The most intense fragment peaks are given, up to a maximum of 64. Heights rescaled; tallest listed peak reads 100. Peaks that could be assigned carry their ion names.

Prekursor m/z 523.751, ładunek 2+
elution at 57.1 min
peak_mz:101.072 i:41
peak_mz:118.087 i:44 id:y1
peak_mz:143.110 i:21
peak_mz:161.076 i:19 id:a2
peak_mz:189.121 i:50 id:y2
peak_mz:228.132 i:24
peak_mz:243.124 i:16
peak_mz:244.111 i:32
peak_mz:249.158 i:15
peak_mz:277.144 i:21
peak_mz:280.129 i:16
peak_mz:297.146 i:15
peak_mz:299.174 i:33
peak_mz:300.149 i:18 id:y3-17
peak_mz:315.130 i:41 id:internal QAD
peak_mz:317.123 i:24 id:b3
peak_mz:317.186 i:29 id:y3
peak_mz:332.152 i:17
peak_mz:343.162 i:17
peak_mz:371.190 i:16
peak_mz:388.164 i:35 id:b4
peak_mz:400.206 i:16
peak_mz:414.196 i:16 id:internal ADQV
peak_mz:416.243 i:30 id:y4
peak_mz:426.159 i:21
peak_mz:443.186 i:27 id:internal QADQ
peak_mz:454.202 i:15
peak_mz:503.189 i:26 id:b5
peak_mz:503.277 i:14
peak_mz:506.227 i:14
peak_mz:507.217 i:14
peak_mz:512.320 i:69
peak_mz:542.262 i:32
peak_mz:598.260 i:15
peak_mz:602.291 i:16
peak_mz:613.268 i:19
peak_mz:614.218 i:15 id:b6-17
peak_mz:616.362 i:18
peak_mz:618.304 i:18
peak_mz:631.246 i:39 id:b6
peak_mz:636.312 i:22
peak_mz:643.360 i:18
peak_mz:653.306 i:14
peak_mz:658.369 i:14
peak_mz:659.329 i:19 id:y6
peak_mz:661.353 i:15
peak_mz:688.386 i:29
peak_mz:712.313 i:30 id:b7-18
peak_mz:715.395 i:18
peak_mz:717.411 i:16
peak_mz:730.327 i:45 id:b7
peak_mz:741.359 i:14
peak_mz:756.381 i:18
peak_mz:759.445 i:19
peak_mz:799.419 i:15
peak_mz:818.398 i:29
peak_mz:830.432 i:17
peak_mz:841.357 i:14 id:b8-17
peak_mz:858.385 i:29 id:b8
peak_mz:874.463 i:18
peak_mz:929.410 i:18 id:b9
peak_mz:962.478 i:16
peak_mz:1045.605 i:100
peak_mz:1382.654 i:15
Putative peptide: GMQADQVQAV
Conf.: confident
Share of listed intensity explained: 37%; Backbone bonds with an ion: 7 of 9; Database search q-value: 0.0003; Neutral mass: 1045.487 Da; Order not shown by the fragments: G1-Q3

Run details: The protease used was trypsin. For these measurements the instrument was TripleTOF 5600.